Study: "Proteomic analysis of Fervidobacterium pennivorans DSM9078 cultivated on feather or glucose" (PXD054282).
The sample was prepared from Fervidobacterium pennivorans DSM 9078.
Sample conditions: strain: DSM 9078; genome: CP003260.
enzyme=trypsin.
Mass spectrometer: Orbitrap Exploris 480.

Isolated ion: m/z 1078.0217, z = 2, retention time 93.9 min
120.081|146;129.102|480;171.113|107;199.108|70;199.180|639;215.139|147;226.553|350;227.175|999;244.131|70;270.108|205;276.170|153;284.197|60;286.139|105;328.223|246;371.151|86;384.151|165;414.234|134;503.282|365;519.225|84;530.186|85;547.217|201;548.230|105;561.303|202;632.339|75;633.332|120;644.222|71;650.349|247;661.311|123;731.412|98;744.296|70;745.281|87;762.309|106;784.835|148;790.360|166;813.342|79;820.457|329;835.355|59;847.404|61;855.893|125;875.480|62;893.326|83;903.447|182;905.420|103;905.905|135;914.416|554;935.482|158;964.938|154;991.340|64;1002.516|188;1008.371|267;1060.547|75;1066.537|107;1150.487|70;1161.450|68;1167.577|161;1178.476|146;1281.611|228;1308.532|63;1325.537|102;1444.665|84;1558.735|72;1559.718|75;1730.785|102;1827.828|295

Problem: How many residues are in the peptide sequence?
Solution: 20 amino acid residues.

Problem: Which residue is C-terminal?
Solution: A, that is, alanine.

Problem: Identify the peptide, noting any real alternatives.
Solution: ILTPGDNYNTMDGLFKDGLA
Match confidence: 0.99

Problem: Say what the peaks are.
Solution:
- 120.081: imm. F
- 171.113: internal-GL
- 199.108: internal-TP
- 199.180: a(2)
- 215.139: internal-LT
- 227.175: b(2)
- 244.131: internal-KD
- 270.108: internal-PGD
- 276.170: internal-FK
- 286.139: internal-DGL
- 328.223: b(3)
- 384.151: internal-PGDN
- 414.234: internal-KDGL
- 503.282: y(5)
- 547.217: internal-PGDNY
- 632.339: y(6)-18
- 650.349: y(6)
- 820.457: y(8)
- 905.420: y(17)-18^2
- 905.905: y(17)-17^2
- 914.416: y(17)^2
- 935.482: y(9)
- 964.938: y(18)^2
- 1167.577: y(11)
- 1281.611: y(12)
- 1444.665: y(13)
- 1558.735: y(14)
- 1730.785: y(16)
- 1827.828: y(17)

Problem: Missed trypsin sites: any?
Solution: 1 found, after K16.

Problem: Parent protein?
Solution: Maltose-binding periplasmic protein (Ferpe_0984, H9UC51), residues 223 to 242.

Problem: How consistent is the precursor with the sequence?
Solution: The mass error is -0.7 ppm, as the calculated m/z is 1078.0224.

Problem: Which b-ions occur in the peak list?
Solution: b2 and b3.